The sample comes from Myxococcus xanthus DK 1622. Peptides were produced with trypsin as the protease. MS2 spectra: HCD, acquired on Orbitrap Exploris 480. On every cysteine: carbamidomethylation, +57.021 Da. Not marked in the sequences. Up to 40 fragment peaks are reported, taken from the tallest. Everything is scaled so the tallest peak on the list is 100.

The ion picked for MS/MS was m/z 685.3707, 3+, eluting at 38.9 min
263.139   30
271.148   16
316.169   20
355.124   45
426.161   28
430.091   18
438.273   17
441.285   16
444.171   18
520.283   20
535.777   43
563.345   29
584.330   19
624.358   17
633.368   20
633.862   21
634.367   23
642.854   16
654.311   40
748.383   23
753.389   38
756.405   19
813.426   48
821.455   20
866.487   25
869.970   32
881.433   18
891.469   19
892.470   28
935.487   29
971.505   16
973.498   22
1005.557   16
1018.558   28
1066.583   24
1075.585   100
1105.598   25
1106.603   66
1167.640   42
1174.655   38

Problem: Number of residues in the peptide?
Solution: It has 18 residues.

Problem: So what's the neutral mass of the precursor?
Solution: Take the m/z, subtract 1.00728, multiply what remains by 3, and you get 2053.090 Da.

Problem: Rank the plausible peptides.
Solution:
#1 LAMLNNMVTSLLEHQAIR | 99%

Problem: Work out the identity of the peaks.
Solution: 316.169 is b3, 584.330 is y10++, 624.358 is y5, 633.862 is y11++, 634.367 is y11++ isotope, 753.389 is y6, 756.405 is y13++, 813.426 is y14++, 866.487 is y7, 869.970 is y15++, 935.487 is y16++, 1167.640 is y10